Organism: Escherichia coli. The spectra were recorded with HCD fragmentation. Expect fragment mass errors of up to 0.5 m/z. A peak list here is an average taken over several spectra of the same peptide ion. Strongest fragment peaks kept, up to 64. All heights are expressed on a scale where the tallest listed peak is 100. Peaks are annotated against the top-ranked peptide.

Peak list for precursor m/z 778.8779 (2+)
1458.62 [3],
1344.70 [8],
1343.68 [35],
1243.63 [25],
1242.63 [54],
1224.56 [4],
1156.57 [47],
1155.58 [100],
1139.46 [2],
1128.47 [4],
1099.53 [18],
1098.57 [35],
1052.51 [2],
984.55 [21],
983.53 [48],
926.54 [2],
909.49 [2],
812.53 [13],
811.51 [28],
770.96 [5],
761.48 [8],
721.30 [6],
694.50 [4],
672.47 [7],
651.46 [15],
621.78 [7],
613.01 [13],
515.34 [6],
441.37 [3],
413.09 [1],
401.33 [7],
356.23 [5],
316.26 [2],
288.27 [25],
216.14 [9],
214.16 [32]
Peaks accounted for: 288.27 y2 +LR, 401.33 y3 +I, 651.46 y5 +HI, 811.51 y6 +C[+57.0215], 926.54 y7 +D, 983.53 y8 +G, 1098.57 y9 +N[+0.9840], 1155.58 y10 +G, 1242.63 y11 +S, 621.78 y11++, 1343.68 y12 +T, 672.47 y12++, 214.16 b2 +VN, 909.49 y7-NH3, 1224.56 y11-H2O, 613.01 y11-H2O++, 441.37 b5-H2O, 1139.46 b11-NH3, 1128.47 a11, 812.53 y6 M+1, 984.55 y8 M+1, 1099.53 y9 M+1, 1243.63 y11 M+1, 1344.70 y12 M+1
Putative peptide: VNTSGN[+0.9840]GDC[+57.0215]HIILR
Match confidence: 99%
Matched intensity: 84%; Cleavages seen: 10 of 13